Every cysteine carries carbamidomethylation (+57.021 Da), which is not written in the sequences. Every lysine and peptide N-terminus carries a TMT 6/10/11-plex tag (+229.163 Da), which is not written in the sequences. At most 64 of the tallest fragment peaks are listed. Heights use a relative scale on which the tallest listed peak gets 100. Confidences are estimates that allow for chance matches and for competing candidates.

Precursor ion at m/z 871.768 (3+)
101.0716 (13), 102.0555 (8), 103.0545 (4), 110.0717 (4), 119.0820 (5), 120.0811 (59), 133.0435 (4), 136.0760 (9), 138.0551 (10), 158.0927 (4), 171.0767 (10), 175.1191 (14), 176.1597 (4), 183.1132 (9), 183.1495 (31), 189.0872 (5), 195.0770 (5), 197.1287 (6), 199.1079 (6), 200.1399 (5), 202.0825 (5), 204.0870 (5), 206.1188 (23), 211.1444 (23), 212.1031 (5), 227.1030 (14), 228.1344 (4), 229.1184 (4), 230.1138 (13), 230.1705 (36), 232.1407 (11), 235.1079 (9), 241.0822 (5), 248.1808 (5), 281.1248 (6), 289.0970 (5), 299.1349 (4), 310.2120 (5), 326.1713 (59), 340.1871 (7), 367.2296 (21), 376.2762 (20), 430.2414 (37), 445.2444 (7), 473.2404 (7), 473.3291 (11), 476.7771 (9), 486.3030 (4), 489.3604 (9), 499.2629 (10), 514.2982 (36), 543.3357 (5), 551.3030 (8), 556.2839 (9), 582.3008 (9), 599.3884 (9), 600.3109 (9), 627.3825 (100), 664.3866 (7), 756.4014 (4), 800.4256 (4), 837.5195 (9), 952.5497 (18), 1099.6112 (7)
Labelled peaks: y1 = 175.1191; y2 = 232.1407; y4 = 430.2414; b1 = 367.2296; b2 = 514.2982; b3 = 627.3825; b5 = 837.5195; b6 = 952.5497; b6²⁺ = 476.7771; b7 = 1099.6112; y1-NH3 = 158.0927; y5-H3PO4 = 499.2629; y6-H3PO4 = 600.3109; y8-H3PO4 = 800.4256; a2 = 486.3030; a3 = 599.3884; internal-ST-H2O = 171.0767; internal-LP-CO = 183.1495; internal-ST = 189.0872; internal-PT = 199.1079; internal-QV-CO = 200.1399; internal-NS = 202.0825; internal-LP = 211.1444; internal-TQ-H2O = 212.1031; internal-QV = 228.1344; internal-LD = 229.1184; internal-TQ = 230.1138; internal-FS = 235.1079; internal-PLD = 326.1713; internal-PLDF = 473.2404; imm Q = 101.0716; imm H = 110.0717; imm F = 120.0811; intact tag = 230.1705
Rank 1: HFLPLDFSTQVNSSLTS(+79.97)PTGR
Reliability: 98%
Mods: phosphorylation on S17; Molecular formula: C110[13C]4H179N29[15N]O38P; Calculated mass: 2612.2839 Da; Matched intensity: 72%; From protein: Retinoic acid receptor RXR-alpha (RXRA, P19793); Residues: 5-25; Residues whose order the peaks leave open: P4-L5, S8-S17, P18-T19

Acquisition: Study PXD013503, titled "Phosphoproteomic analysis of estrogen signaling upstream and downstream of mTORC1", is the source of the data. Organism(s): Homo sapiens. The sample: strain: MCF-7; material: cells; mixed conditions: estrogen; estrogen plus rapamycin. Acquisition instrument: Q Exactive.